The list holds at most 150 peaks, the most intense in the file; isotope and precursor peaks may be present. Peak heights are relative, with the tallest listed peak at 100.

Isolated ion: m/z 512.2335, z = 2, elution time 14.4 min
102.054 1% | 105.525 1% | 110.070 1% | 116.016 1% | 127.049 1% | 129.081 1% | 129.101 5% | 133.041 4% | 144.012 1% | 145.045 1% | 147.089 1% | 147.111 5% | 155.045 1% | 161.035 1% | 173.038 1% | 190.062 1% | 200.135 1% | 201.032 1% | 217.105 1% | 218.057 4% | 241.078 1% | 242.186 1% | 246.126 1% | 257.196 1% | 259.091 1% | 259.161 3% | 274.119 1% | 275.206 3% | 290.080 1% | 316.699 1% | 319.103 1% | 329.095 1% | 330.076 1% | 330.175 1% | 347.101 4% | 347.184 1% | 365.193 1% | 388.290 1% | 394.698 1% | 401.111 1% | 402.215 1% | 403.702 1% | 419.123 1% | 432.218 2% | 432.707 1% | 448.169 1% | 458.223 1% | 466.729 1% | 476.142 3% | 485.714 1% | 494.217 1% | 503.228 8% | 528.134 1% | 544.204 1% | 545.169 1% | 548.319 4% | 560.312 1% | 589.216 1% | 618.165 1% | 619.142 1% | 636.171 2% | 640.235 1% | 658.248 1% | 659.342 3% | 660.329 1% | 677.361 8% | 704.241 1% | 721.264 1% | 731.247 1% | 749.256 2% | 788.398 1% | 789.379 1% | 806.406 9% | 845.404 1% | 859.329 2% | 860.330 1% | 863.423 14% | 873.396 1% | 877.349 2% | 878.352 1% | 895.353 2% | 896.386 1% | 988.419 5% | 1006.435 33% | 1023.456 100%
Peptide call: C(+57.02)GEEC(+57.02)LKK (confidence 0.99)
Mods: carbamidomethylation on C1 and carbamidomethylation on C5
Precursor error: -0.1 ppm
Intensity explained: 73%
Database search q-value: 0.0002
Protein match: DnaJ homolog shv (shv, Q9VPQ2)
Protein positions: 89-96
Protein's organism: Drosophila melanogaster
Residues the ladder does not order: none
Assigned peaks: 102.054 [Imm-E]; 129.101 [y1-H2O]; 133.041 [a1]; 147.111 [y1]; 190.062 [a2]; 218.057 [b2]; 257.196 [y2-H2O]; 275.206 [y2]; 319.103 [a3]; 347.101 [b3]; 388.290 [y3]; 394.698 [y6-H2O 2+]; 401.111 [internal-EEC(+57.02)-H2O]; 402.215 [internal-C(+57.02)LK]; 403.702 [y6 2+]; 419.123 [internal-EEC(+57.02)]; 432.218 [y7 2+]; 476.142 [b4]; 503.228 [p-H2O 2+]; 548.319 [y4]; 618.165 [b5-H2O]; 636.171 [b5]; 660.329 [y5-NH3]; 677.361 [y5]; 721.264 [a6]; 731.247 [b6-H2O]; 749.256 [b6]; 788.398 [y6-H2O]; 789.379 [y6-NH3]; 806.406 [y6]; 863.423 [y7]; 877.349 [b7]; 878.352 [b7 13C]; 1023.456 [p]

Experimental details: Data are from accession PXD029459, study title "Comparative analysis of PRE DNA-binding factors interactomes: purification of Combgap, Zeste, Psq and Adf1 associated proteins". Sample source (organism): Drosophila melanogaster. Sample details: strain: S2 cells; material: nuclear extract; extract: immunoprecipitation eluate. Digest: trypsin. Instrument used: Orbitrap Fusion Lumos.